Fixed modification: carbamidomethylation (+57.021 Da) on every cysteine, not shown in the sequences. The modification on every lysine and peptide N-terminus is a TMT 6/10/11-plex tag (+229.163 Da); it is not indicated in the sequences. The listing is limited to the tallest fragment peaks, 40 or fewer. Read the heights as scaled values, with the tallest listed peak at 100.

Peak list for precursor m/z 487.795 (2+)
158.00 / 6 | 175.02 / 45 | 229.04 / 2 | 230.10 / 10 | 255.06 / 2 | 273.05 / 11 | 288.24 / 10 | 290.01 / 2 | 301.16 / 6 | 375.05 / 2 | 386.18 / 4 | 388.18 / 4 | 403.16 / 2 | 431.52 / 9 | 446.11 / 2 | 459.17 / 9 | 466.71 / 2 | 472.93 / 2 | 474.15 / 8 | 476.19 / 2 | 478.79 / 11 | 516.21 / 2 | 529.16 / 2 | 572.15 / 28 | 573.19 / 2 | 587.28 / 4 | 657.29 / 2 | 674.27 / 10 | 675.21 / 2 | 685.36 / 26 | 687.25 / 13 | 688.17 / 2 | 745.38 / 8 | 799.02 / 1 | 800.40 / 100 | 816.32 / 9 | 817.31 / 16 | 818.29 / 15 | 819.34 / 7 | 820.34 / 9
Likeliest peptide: ASALIDR (prob. 99%)
Elemental formula: C39[13C]4H76N11[15N]O13
Calculated monoisotopic mass: 973.5759 Da
Cleavages seen: 6 of 6
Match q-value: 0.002
Residues whose order the peaks leave open: none
Peaks accounted for:
158.00 / 6 <y1-NH3> | 175.02 / 45 <y1> | 229.04 / 2 <n/a> | 230.10 / 10 <n/a> | 255.06 / 2 <n/a> | 273.05 / 11 <y2-NH3 or a1> | 288.24 / 10 <n/a> | 290.01 / 2 <n/a> | 301.16 / 6 <b1> | 375.05 / 2 <n/a> | 386.18 / 4 <y3-NH3> | 388.18 / 4 <b2> | 403.16 / 2 <y3> | 431.52 / 9 <n/a> | 446.11 / 2 <n/a> | 459.17 / 9 <b3> | 466.71 / 2 <n/a> | 472.93 / 2 <n/a> | 474.15 / 8 <n/a> | 476.19 / 2 <n/a> | 478.79 / 11 <parent-H2O^2> | 516.21 / 2 <y4> | 529.16 / 2 <n/a> | 572.15 / 28 <b4> | 573.19 / 2 <b4 M+1> | 587.28 / 4 <y5> | 657.29 / 2 <n/a> | 674.27 / 10 <y6> | 675.21 / 2 <y6 M+1> | 685.36 / 26 <b5> | 687.25 / 13 <n/a> | 688.17 / 2 <n/a> | 745.38 / 8 <n/a> | 799.02 / 1 <n/a> | 800.40 / 100 <b6> | 816.32 / 9 <n/a> | 817.31 / 16 <n/a> | 818.29 / 15 <n/a> | 819.34 / 7 <n/a> | 820.34 / 9 <n/a>

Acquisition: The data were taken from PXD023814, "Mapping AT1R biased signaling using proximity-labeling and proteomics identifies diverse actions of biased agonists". The sample comes from Homo sapiens. Cleavage enzyme: trypsin. Fragmentation was done with CID. The fragment scans are low resolution (about ±0.5 m/z).